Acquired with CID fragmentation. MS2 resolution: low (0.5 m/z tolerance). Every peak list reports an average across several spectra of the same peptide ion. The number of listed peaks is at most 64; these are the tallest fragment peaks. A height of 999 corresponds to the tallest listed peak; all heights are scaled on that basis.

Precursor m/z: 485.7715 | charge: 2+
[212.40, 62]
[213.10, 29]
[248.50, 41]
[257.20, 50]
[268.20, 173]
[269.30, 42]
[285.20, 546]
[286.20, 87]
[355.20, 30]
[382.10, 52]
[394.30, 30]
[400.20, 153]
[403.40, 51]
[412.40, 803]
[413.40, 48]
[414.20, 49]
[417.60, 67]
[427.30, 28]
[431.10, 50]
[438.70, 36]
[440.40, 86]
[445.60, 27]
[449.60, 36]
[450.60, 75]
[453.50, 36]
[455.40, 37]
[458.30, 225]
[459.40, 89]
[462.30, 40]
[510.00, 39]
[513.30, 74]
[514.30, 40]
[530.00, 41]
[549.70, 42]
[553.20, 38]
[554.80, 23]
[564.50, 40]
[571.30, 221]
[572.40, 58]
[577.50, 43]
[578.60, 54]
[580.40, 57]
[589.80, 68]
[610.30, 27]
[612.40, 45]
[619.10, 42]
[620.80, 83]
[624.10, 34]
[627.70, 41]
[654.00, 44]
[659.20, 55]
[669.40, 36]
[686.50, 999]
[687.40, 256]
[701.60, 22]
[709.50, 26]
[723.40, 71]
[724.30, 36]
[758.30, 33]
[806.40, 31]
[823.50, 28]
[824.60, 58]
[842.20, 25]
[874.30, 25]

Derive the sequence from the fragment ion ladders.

The precursor ion (m/z 485.7715, charge 2+) has a neutral mass of 969.528 Da.

y-ion ladder, read starting at the C-terminus, from H2O plus a proton (19.018):
y? 458.30: +439.28 = a gap, not read here
y? 571.30: +113.00 = L/I
y? 686.50: +115.20 = D
y? 823.50: +137.00 = H
Last y -> MH+ (whole peptide): 147.04 = F

b ions in order from the N-terminus, measured from a proton (1.007):
b2 285.20: +284.19 = a gap that could be F + H, or H + M(+15.99), or K/Q + R
b3 400.20: +115.00 = D
b4 513.30: +113.10 = L/I
b5 610.30: +97.00 = P
b6 723.40: +113.10 = L/I
b7 824.60: +101.20 = T
Remainder from the last b ion to MH+ minus water: 127.93 = K/Q

The assignment is FHDIPLTK, and calculation gives its mass as 969.528 Da. Telling L from I or K from Q takes more than these masses.

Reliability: firm
Peak annotations: {"a2": 257.20, "b2": 285.20, "b3-H2O": 382.10, "b3": 400.20, "y7++": 412.40, "y4-H2O": 440.40, "y4": 458.30, "y4 isotope": 459.40, "b4": 513.30, "y5": 571.30, "y5 isotope": 572.40, "b5": 610.30, "y6-NH3": 669.40, "y6": 686.50, "y6 isotope": 687.40, "b6": 723.40, "b6 isotope": 724.30, "y7": 823.50, "b7": 824.60}